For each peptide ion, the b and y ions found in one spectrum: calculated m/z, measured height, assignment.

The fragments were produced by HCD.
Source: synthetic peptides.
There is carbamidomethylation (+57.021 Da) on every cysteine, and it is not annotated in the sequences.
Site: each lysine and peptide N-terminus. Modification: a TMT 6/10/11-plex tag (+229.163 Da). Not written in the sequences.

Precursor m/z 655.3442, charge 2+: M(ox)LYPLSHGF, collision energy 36
166.086, 40 "y1"
223.108, 40 "y2"
360.167, 460 "y3"
377.206, 170 "b1"
447.199, 180 "y4"
490.290, 350 "b2"
544.294, 30 "b7^2"
560.283, 30 "y5"
572.805, 50 "b8^2"
653.353, 1000 "b3"
657.336, 170 "y6"
750.406, 50 "b4"
820.399, 30 "y7"
863.490, 290 "b5"
950.522, 340 "b6"

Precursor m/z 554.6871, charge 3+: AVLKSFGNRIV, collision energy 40
118.086, 195 "y1"
231.170, 287 "y2"
301.207, 1000 "b1"
387.271, 149 "y3"
400.276, 805 "b2"
435.812, 816 "b4^2"
479.328, 816 "b5^2"
501.314, 80 "y4"
513.360, 391 "b3"
552.863, 862 "b6^2"
558.336, 276 "y5"
575.351, 287 "y8^2"
581.373, 770 "b7^2"
631.893, 586 "y9^2"
638.395, 896 "b8^2"
681.427, 563 "y10^2"
792.436, 414 "y7"
1149.694, 69 "y8"

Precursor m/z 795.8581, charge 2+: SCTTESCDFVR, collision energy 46
175.119, 1000 "y1"
274.187, 120 "y2"
317.202, 250 "b1"
421.256, 650 "y3"
477.233, 260 "b2"
536.283, 50 "y4"
578.281, 220 "b3"
679.328, 220 "b4"
696.313, 40 "y5"
783.345, 130 "y6"
808.371, 270 "b5"
895.403, 80 "b6"
912.388, 40 "y7"
1013.436, 30 "y8"
1055.433, 20 "b7"
1114.483, 20 "y9"
1170.460, 110 "b8"

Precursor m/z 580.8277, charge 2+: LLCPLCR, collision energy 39
175.119, 930 "y1"
335.150, 130 "y2"
343.254, 830 "b1"
353.162, 20 "y5^2"
448.234, 20 "y3"
456.338, 650 "b2"
545.286, 340 "y4"
616.369, 1000 "b3"
705.317, 230 "y5"
713.422, 50 "b4"
818.401, 370 "y6"
826.506, 230 "b5"

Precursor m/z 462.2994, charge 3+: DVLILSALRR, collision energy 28
175.119, 600 "y1"
222.656, 40 "y3^2"
258.174, 70 "y4^2"
301.690, 190 "y5^2"
331.220, 70 "y2"
345.197, 90 "b1"
358.232, 260 "y6^2"
414.774, 90 "y7^2"
444.266, 180 "b2"
471.316, 30 "y8^2"
515.341, 120 "y4"
520.851, 190 "y9^2"
557.350, 880 "b3"
602.373, 350 "y5"
605.890, 1000 "b9^2"
670.434, 770 "b4"
715.457, 150 "y6"
783.518, 70 "b5"
870.550, 30 "b6"

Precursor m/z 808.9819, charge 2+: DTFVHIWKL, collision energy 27
345.197, 250 "b1"
446.245, 120 "b2"
489.360, 220 "y2"
593.313, 240 "b3"
636.887, 160 "y8^2"
675.439, 630 "y3"
692.382, 520 "b4"
743.435, 1000 "b8^2"
788.523, 280 "y4"
829.441, 350 "b5"
925.582, 450 "y5"
942.525, 360 "b6"
1024.651, 80 "y6"
1128.604, 90 "b7"
1171.719, 70 "y7"
1272.767, 110 "y8"

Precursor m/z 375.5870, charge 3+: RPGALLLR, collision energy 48
175.119, 1000 "y1"
193.639, 50 "b1^2"
270.676, 100 "b3^2"
288.203, 240 "y2"
306.195, 230 "b4^2"
362.737, 70 "b5^2"
370.245, 150 "y7^2"
386.271, 90 "b1"
401.287, 250 "y3"
514.371, 80 "y4"
540.346, 90 "b3"
585.408, 60 "y5"
611.383, 100 "b4"
642.430, 110 "y6"
724.467, 20 "b5"
739.482, 50 "y7"

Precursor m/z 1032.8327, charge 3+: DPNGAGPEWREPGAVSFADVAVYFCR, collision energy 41
175.119, 400 "y1"
335.150, 100 "y2"
345.197, 1000 "b1"
482.218, 80 "y3"
556.293, 80 "b3"
613.314, 120 "b4"
645.281, 70 "y4"
684.351, 210 "b5"
741.373, 170 "b6"
744.350, 60 "y5"
815.387, 70 "y6"
832.405, 100 "b14^2"
881.939, 70 "b15^2"
914.455, 450 "y7"
925.455, 80 "b16^2"
967.468, 150 "b8"
1029.482, 60 "y8"
1065.515, 100 "y18^2"
1092.021, 200 "b19^2"
1334.620, 60 "y11"
1376.651, 50 "y25^2"
1658.800, 70 "y15"

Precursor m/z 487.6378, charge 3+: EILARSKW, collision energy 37
205.097, 140 "y1"
359.213, 570 "b1"
406.763, 220 "b5^2"
438.766, 40 "y5^2"
450.279, 40 "b6^2"
472.297, 1000 "b2"
495.308, 120 "y6^2"
551.850, 520 "y7^2"
562.355, 320 "y2"
585.381, 810 "b3"
649.387, 740 "y3"
656.418, 380 "b4"
876.525, 30 "y5"
899.551, 80 "b6"
989.609, 30 "y6"

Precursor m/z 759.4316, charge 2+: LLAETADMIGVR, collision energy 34
175.119, 250 "y1"
274.187, 20 "y2"
331.209, 50 "y3"
343.254, 610 "b1"
444.293, 60 "y4"
456.338, 380 "b2"
527.375, 210 "b3"
575.333, 1000 "y5"
656.418, 260 "b4"
690.360, 60 "y6"
757.466, 90 "b5"
761.397, 80 "y7"
828.503, 70 "b6"
862.445, 230 "y8"
943.530, 800 "b7"
991.488, 200 "y9"
1062.525, 450 "y10"
1074.570, 210 "b8"
1175.609, 610 "y11"
1187.654, 120 "b9"
1244.676, 160 "b10"
1343.744, 90 "b11"

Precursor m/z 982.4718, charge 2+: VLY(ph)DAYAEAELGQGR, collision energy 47
175.119, 560 "y1"
232.140, 170 "y2"
329.239, 1000 "b1"
360.199, 70 "y3"
417.220, 250 "y4"
442.323, 430 "b2"
530.305, 380 "y5"
659.347, 60 "y6"
685.352, 90 "b3"
730.384, 280 "y7"
800.379, 590 "b4"
859.427, 50 "y8"
871.416, 440 "b5"
930.464, 80 "y9"
1034.480, 150 "b6"
1093.527, 60 "y10"
1105.517, 50 "b7"
1164.564, 240 "y11"
1234.559, 30 "b8"
1279.591, 40 "y12"

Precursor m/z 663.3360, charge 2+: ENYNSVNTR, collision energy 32
175.119, 543 "y1"
276.167, 171 "y2"
359.213, 557 "b1"
390.210, 100 "y3"
473.256, 443 "b2"
489.278, 100 "y4"
576.310, 257 "y5"
636.319, 357 "b3"
690.353, 229 "y6"
750.362, 543 "b4"
837.394, 1000 "b5"
853.416, 343 "y7"
936.462, 857 "b6"
967.459, 914 "y8"
1050.505, 614 "b7"
1151.553, 443 "b8"